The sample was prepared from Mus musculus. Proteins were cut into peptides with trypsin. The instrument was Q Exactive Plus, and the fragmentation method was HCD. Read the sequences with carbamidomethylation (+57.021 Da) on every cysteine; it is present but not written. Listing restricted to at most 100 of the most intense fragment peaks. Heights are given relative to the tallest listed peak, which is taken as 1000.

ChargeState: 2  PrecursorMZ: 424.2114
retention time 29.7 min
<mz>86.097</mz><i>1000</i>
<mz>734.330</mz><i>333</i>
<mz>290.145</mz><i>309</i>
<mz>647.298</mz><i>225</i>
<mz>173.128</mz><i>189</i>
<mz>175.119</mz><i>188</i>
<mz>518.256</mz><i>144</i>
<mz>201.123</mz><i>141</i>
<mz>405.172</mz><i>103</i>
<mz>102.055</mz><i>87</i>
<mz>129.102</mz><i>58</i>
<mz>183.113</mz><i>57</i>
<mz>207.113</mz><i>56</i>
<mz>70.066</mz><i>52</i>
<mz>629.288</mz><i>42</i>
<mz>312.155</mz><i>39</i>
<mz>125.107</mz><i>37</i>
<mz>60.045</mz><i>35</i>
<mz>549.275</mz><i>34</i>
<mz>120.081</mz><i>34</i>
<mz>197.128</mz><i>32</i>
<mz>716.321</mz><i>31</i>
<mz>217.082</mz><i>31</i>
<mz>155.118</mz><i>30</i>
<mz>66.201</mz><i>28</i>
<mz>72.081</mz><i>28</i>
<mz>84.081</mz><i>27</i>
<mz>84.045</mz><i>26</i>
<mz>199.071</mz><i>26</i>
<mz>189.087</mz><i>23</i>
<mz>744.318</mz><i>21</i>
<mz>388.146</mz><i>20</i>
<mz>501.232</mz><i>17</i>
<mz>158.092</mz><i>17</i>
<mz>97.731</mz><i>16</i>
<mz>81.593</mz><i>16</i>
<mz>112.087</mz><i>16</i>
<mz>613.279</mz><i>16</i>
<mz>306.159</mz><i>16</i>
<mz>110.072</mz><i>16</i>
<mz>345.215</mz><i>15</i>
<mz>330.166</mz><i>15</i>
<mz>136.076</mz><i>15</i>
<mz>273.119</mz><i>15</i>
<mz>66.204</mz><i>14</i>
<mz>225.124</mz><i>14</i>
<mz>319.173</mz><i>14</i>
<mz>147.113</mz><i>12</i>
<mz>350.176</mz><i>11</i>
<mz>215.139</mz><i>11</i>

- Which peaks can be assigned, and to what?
  y1	175.119
y2	290.145
y3	405.172
y4	518.256
y5	647.298
y6	734.330
b2	201.123
b3	330.166
y1-NH3	158.092
y2-NH3	273.119
y3-NH3	388.146
y4-NH3	501.232
y5-H2O	629.288
y6-H2O	716.321
b2-H2O	183.113
b3-H2O	312.155
a2	173.128
SE-CO internal	189.087
SE-H2O internal	199.071
SE internal	217.082
Imm-S	60.045
Imm-E-H2O	84.045
Imm-L/I	86.097
Imm-E	102.055
Imm-R-NH3	112.087

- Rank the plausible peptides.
  LSELDDR (strong, 95%)

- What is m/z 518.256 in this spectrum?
  The peak at m/z 518.256 is assigned to y4, which represents the last 4 residues (LDDR), charge 1+.

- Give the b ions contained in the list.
  b2 and b3.